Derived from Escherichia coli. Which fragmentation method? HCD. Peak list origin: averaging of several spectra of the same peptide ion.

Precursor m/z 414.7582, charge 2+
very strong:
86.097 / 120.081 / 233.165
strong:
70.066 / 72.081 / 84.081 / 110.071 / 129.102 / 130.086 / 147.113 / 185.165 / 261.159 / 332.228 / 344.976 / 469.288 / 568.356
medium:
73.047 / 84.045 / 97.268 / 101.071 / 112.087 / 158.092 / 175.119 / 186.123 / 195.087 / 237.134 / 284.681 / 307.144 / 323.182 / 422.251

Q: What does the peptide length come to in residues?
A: 7 amino acid residues.

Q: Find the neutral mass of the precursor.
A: It is 827.502 Da, since (m/z − 1.00728) × 2 gives that value.

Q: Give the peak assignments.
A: 147.113 [y1+], 332.228 [y3+], 469.288 [y4+], 568.356 [y5+], 284.681 [y5++], 261.159 [b2+], 129.102 [y1-H2O+], 130.086 [y1-NH3+], 233.165 [a2+], 186.123 [internal GK], 195.087 [internal HG], 237.134 [internal VH], 323.182 [internal HGK], 422.251 [internal VHGK], 72.081 [imm V], 84.081 [imm K-NH3], 86.097 [imm L/I], 110.071 [imm H], 120.081 [imm F]

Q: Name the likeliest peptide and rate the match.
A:
* FIVHGKK (0.99)

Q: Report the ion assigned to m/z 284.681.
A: What appears at m/z 284.681 is y5++, namely the last 5 residues (VHGKK), charge 2+.